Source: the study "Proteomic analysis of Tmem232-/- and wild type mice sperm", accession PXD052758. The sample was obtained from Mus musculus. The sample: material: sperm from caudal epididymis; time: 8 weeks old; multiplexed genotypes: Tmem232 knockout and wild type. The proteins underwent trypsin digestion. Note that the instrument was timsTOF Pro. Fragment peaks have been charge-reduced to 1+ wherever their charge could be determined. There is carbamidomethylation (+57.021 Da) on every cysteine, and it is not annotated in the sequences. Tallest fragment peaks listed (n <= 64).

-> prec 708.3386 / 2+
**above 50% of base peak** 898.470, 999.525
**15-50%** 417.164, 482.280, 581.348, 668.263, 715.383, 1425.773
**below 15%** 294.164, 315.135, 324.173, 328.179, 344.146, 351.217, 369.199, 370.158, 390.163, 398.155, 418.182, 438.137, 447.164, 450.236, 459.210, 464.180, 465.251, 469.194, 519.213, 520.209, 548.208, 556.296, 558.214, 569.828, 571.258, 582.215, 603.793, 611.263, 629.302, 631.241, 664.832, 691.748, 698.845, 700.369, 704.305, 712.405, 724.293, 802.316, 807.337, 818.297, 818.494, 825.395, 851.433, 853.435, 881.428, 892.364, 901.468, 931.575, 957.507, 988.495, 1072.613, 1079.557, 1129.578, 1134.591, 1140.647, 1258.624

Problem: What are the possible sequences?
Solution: SAEETWMVIHGR
Match confidence: firm, 99%
Alternatives: none found

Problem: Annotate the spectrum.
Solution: y3 369.20; b4 417.16; y4-NH3 465.25; y4 482.28; y5 581.35; y10 2+ 629.30; y11 2+ 664.83; y6 712.41; y7-NH3 881.43; y7 898.47; y8 999.53